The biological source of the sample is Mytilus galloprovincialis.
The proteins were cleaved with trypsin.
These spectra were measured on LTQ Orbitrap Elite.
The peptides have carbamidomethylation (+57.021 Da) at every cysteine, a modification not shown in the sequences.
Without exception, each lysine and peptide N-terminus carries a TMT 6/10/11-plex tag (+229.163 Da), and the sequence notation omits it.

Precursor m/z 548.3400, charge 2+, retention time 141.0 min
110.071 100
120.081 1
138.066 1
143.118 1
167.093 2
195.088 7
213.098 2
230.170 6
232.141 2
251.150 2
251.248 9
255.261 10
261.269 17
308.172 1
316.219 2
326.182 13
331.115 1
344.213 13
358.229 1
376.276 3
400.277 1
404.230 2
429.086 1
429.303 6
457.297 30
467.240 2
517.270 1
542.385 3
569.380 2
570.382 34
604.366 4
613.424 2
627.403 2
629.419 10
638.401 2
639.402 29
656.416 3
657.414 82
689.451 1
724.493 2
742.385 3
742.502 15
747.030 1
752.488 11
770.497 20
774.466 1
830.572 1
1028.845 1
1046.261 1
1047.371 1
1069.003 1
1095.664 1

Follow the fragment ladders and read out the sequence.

The 2+ precursor ion, m/z 548.3400, has neutral mass 1094.665 Da.

Reading from the N-terminal end, the b series starts at a proton (1.007):
b1 344.213: +343.206 = N with the terminal +229.16
b2 457.297: +113.084 = L/I
b3 570.382: +113.085 = L/I
b4 657.414: +87.032 = S
b5 770.497: +113.083 = L/I
Between the last b ion and the whole peptide (MH+ - H2O): 307.17 = a stretch that the mass alone does not identify

What the steps support is NLLSL[307.17 Da]; they leave the rest open. L = Leu or Ile.

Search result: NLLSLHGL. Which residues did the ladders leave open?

HGL accounts for the 307.17 gap (calc. 307.164).
Its calculated mass is 1094.665 Da, and the precursor gives 1094.665.

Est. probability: 0.95
Peak identities:
y3: 326.18
b1: 344.21
b2: 457.30
b3: 570.38
b4: 657.41
b5: 770.50
y3-H2O: 308.17
b4-H2O: 639.40
b5-H2O: 752.49
a1: 316.22
a2: 429.30
a3: 542.39
a4: 629.42
a5: 742.50
internal-HG-CO: 167.09
internal-HG: 195.09
internal-LH: 251.15
immonium H: 110.07
intact tag: 230.17